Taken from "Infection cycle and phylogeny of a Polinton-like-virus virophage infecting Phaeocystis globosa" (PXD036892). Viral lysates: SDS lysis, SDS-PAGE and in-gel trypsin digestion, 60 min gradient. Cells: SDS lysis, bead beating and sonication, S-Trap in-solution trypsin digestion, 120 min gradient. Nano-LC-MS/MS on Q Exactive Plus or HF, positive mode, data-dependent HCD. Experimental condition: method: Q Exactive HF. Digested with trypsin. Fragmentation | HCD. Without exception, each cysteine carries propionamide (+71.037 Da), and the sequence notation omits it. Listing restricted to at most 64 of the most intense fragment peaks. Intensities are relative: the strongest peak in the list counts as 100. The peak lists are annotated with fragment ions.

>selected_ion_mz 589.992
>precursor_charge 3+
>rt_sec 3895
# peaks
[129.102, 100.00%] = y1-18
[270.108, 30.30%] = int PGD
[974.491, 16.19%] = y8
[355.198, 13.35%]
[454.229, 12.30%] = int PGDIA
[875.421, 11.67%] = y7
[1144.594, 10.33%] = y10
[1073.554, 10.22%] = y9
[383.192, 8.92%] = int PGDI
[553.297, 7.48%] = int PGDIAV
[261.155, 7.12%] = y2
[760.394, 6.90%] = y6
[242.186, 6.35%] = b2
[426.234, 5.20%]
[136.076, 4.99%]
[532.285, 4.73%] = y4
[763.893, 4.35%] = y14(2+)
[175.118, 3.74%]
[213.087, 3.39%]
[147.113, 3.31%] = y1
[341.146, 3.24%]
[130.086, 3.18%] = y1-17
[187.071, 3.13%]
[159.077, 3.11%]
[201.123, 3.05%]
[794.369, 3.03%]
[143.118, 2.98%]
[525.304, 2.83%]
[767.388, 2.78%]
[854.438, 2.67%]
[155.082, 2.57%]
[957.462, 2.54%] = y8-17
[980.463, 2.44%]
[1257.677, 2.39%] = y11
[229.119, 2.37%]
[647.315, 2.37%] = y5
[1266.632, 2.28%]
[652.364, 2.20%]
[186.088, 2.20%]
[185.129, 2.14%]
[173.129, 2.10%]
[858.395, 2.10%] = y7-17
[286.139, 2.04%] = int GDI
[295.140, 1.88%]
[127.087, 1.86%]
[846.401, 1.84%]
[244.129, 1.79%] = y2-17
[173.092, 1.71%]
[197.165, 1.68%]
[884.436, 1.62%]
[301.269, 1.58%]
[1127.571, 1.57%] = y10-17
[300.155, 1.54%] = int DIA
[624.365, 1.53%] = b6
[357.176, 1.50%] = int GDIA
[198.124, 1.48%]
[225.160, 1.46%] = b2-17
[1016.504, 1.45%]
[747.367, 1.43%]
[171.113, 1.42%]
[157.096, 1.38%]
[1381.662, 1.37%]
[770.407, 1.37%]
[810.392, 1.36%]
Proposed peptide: IKPGDIAVVDIDRDNK
Chance of being right: 99%
Runners-up: none
PTMs: none; Molecular formula: C76H130N22O26; Explained intensity: 73%; Bond coverage: 11 of 15; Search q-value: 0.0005